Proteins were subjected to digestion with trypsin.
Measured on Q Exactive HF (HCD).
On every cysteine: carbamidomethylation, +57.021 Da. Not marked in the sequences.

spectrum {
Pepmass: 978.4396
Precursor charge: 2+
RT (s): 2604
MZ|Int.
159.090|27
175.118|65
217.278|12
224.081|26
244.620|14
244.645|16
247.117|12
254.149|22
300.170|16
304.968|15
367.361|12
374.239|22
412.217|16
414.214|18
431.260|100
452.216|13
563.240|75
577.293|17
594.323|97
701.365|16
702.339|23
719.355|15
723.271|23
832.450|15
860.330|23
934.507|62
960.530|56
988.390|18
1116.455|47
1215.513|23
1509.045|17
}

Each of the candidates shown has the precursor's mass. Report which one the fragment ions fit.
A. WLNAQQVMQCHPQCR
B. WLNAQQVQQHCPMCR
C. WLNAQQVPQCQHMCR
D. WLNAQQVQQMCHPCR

Answer: B
Ion matches (b and y): 5 for A, 9 for B, 5 for C and 7 for D.

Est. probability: 99%
Ions assigned: 175.12 y1 | 563.24 y4 | 723.27 y5 | 860.33 y6 | 988.39 y7 | 1116.46 y8 | 1215.51 y9 | 300.17 b2 | 414.21 b3 | 159.09 W immonium